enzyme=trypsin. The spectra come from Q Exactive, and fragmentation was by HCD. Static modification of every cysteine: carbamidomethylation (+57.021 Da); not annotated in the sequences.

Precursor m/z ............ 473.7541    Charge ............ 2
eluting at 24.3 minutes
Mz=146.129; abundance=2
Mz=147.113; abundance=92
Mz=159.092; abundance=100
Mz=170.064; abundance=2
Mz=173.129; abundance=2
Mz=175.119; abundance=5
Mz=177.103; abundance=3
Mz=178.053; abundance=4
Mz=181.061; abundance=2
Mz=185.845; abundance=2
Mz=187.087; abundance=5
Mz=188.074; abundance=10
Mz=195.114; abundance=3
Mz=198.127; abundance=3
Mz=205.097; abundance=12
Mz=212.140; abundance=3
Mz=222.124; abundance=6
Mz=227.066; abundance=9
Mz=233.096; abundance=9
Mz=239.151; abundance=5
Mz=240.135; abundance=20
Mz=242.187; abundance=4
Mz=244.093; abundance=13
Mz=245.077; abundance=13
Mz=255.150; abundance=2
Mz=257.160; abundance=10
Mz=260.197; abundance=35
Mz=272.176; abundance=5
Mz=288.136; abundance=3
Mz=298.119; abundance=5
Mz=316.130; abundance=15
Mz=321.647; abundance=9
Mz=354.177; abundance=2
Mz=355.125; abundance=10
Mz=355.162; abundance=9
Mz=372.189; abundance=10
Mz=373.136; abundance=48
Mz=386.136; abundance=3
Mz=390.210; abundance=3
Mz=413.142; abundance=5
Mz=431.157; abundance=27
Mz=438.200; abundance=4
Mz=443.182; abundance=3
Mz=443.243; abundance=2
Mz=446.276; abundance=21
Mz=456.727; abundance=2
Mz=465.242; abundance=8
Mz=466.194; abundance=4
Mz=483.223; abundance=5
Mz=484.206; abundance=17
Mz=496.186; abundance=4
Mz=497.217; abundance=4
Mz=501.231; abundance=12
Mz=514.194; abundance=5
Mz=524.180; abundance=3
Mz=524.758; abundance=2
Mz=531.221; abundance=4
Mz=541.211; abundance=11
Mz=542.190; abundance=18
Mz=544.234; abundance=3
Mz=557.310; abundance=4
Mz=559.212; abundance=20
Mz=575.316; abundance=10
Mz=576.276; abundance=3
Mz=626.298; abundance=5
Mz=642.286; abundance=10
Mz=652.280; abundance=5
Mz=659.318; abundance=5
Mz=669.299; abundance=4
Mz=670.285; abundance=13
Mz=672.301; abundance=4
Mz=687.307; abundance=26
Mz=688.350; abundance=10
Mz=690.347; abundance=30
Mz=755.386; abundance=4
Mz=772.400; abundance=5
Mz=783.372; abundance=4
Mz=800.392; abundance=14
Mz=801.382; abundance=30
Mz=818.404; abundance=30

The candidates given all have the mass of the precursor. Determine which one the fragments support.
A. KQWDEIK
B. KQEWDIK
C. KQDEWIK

C, namely KQDEWIK. Matching b and y ions: 8 for A, 7 for B and 11 for C.

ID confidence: 0.99
Ion assignments:
147.113 → y1
159.092 → immonium W
227.066 → int. DE-H2O
239.151 → b2-H2O
240.135 → b2-NH3
242.187 → y2-H2O
244.093 → int. QD
245.077 → int. DE
257.160 → b2
260.197 → y2
288.136 → int. EW-CO
298.119 → int. EW-H2O
316.130 → int. EW
354.177 → b3-H2O
355.125 → int. QDE-H2O
355.162 → b3-NH3
372.189 → b3
373.136 → int. QDE
413.142 → int. DEW-H2O
431.157 → int. DEW
446.276 → y3
465.242 → precursor-NH3++
483.223 → b4-H2O
484.206 → b4-NH3
501.231 → b4
557.310 → y4-H2O
559.212 → int. QDEW
575.316 → y4
659.318 → a5
669.299 → b5-H2O
670.285 → b5-NH3
687.307 → b5
690.347 → y5
772.400 → a6
783.372 → b6-NH3
800.392 → b6
801.382 → y6-NH3
818.404 → y6